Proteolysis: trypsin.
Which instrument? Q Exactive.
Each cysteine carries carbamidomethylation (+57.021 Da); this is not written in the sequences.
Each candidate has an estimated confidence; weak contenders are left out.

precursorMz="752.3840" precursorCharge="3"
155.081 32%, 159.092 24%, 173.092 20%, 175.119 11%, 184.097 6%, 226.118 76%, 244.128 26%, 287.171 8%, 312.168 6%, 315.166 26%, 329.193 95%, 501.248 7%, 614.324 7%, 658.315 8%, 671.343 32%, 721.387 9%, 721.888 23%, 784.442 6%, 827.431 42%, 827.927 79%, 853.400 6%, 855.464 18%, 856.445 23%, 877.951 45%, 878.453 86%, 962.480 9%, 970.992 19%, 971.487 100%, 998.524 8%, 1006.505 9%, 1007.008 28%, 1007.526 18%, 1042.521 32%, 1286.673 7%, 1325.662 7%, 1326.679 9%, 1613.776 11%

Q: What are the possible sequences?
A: ATAAWTPDRPWFAIGGIDGPR 0.99

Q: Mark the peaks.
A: b2-H2O at 155.08, Imm-W at 159.09, b2 at 173.09, y1 at 175.12, b3-H2O at 226.12, b3 at 244.13, a4 at 287.17, y3-NH3 at 312.17, b4 at 315.17, y3 at 329.19, b5 at 501.25, y6 at 614.32, y7 at 671.34, y13²⁺ at 721.39, y15²⁺ at 827.43, y15²⁺ 13C at 827.93, y9 at 855.46, y16²⁺ at 877.95, y16²⁺ 13C at 878.45, y17-NH3²⁺ at 962.48, y17²⁺ at 970.99, y18²⁺ at 1006.51

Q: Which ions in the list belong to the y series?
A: y1, y3, y6, y7, y9, y13, y15, y16, y17 and y18.

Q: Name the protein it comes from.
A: Thiamine-phosphate synthase (thiE, A0A9R0UDN1), residues 163 to 183.

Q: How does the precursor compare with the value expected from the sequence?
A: Calc. m/z 752.3834, error +0.8 ppm.

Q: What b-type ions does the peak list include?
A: b2, b3, b4 and b5.